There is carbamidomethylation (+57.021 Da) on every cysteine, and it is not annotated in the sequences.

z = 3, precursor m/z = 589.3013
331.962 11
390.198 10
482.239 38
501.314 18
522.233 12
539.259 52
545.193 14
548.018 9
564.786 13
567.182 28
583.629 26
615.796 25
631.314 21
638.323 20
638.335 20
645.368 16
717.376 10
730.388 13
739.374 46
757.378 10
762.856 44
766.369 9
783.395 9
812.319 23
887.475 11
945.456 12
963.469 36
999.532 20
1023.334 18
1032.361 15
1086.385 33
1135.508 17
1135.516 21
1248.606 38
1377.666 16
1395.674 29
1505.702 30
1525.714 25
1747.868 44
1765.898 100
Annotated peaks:
ion	m/z
y4	482.239
y5	539.259
y6	638.323
y7	739.374
y9	963.469
y11	1135.516
y12	1248.606
y13	1395.674
y14 2+	762.856
b10 2+	564.786
y5-NH3	522.233
y9-H2O	945.456
y12-H2O 2+	615.796
y13-H2O	1377.666
precursor-NH3 3+	583.629
precursor	1765.898
Best candidate: KIEFIGDSHTVGYGSR
Chance of being right: 0.99
PTMs: none
Elemental formula: C78H120N22O25
Monoisotopic mass: 1764.8795 Da
Bond coverage: 9 of 15
Protein match: Endoglucanase E (CCNA_02538, A0A0H3CAX0)
Precursor neutral mass: 1764.882 Da
Stretches of unproven order: K1-I2, G6-D7, S8-H9, Y13-R16

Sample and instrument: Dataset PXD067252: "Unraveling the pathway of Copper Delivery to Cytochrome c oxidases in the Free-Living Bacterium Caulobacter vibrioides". Sample source (organism): Caulobacter vibrioides NA1000. Protease: trypsin. MS used: timsTOF Pro.